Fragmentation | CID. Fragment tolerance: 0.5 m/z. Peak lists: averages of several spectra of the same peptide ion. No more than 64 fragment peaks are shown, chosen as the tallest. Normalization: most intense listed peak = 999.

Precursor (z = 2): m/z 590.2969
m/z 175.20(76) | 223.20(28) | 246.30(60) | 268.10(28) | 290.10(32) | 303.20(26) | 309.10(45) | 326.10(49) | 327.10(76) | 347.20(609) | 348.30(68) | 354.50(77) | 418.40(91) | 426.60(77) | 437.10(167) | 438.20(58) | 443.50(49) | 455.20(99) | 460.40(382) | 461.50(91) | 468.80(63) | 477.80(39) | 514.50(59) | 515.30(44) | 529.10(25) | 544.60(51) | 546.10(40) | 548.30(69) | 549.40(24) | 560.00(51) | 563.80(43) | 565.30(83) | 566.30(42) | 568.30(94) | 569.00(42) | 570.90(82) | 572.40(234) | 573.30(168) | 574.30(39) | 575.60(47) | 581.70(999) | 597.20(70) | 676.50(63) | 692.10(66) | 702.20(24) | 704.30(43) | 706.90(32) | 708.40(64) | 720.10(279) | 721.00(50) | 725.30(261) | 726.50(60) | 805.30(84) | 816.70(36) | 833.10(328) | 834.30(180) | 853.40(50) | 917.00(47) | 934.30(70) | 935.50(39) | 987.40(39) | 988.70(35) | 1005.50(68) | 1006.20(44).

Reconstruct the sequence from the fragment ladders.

The precursor has m/z 590.2969 and charge 2+, which gives a neutral mass of 1178.579 Da.

y-ion ladder, read starting at the C-terminus, from H2O plus a proton (19.018):
y1 175.20: +156.18 = R
y2 246.30: +71.10 = A
y3 347.20: +100.90 = T
y4 460.40: +113.20 = L/I
y5 597.20: +136.80 = H
y6 725.30: +128.10 = K/Q
y7 853.40: +128.10 = K/Q
Between the last y ion and the whole peptide (MH+): 326.19 = perhaps Y + Y

b ions read from the N-terminal end; the starting point is a proton (1.007):
b? 327.10: +326.09 = perhaps Y + Y
b? 455.20: +128.10 = K/Q
b? 720.10: +264.90 = a gap, perhaps H + K/Q
b? 833.10: +113.00 = L/I
b? 934.30: +101.20 = T
b? 1005.50: +71.20 = A
(MH+ - H2O) less the final b ion: 156.08 = R

So far the sequence reads [gap 326.09](K/Q)(K/Q)HLTAR, with masses in place of the unread parts. Each L may be isoleucine.

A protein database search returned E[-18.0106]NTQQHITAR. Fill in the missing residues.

326.09: E[-18.0106]NT, 326.123 by calculation
Peptide mass: 1178.579 Da (calculated).

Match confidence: near certain
Peaks accounted for:
y1: 175.20
y2: 246.30
b3-H2O: 309.10
b3: 327.10
y3: 347.20
y7-H2O++: 418.40
b4-H2O: 437.10
b4: 455.20
y4: 460.40
y4 isotope: 461.50
b5-H2O: 565.30
precursor-H2O++: 581.70
y5: 597.20
b6-H2O: 702.20
y6-NH3: 708.40
b6: 720.10
b6 isotope: 721.00
y6: 725.30
a7: 805.30
b7: 833.10
y7: 853.40
b8: 934.30
b9-H2O: 987.40
b9: 1005.50